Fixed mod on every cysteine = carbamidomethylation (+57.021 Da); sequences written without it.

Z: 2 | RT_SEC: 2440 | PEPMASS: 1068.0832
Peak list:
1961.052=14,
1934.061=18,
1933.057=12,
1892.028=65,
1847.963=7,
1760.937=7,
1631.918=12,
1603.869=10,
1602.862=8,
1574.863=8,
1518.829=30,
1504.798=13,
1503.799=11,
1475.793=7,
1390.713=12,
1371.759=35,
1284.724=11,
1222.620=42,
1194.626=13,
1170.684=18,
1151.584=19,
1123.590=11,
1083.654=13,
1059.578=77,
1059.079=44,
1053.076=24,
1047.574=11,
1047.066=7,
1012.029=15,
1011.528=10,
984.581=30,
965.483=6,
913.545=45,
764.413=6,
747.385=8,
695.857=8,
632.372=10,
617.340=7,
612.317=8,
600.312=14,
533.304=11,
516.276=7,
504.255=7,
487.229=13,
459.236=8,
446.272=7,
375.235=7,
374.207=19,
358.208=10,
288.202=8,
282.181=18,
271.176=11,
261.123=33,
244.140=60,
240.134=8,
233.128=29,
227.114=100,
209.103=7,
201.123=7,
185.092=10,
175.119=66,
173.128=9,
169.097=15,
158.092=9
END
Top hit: SRPYLFSNSVAPAIVSASIR (99%)
Modifications: none | Molecular formula: C96H155N27O28 | Error: -0.8 ppm | Explained intensity: 92% | Bond coverage: 16 of 19 | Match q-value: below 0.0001 | Source protein: 2-amino-3-ketobutyrate coenzyme A ligase (kbl, B6ESA3) | Protein's organism: Aliivibrio salmonicida | Order not fixed by the main ion series: S1-R2, P3-Y4, P12-A13
Fragment matches: 175.12 [y1] | 288.20 [y2] | 375.24 [y3] | 446.27 [y4] | 533.30 [y5] | 632.37 [y6] | 913.55 [y9] | 984.58 [y10] | 1083.65 [y11] | 1170.68 [y12] | 1284.72 [y13] | 1371.76 [y14] | 1518.83 [y15] | 1631.92 [y16] | 1892.03 [y18] | 244.14 [b2] | 504.26 [b4] | 617.34 [b5] | 764.41 [b6] | 965.48 [b8] | 1151.58 [b10] | 1222.62 [b11] | 1390.71 [b13] | 695.86 [b13^2] | 1503.80 [b14] | 1602.86 [b15] | 1760.94 [b17] | 1847.96 [b18] | 1961.05 [b19] | 158.09 [y1-NH3] | 271.18 [y2-NH3] | 358.21 [y3-NH3] | 516.28 [y5-NH3] | 227.11 [b2-NH3] | 487.23 [b4-NH3] | 600.31 [b5-NH3] | 747.39 [b6-NH3] | 1123.59 [a10] | 1194.63 [a11] | 1475.79 [a14] | 1574.86 [a15] | 1933.06 [a19] | 1059.08 [prec-H2O^2] | 1059.58 [prec-NH3^2] | 169.10 [internal AP] | 173.13 [internal SI-CO] | 201.12 [internal SI] | 233.13 [internal PY-CO] | 240.13 [internal APA] | 261.12 [internal PY] | 282.18 [internal PAI] | 374.21 [internal PYL] | 1504.80 [b14 13C] | 1603.87 [b15 13C] | 1934.06 [a19 13C]

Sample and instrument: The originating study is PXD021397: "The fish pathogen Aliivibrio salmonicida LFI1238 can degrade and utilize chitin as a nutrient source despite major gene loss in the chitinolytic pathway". Sample species: Aliivibrio salmonicida LFI1238. Experimental condition: strain: LFI1238; medium: minimal medium with 1% beta-chitin as sole carbon source; time: mid-exponential phase. Proteins were cut into peptides with trypsin. MS/MS on Q Exactive, fragmentation by HCD.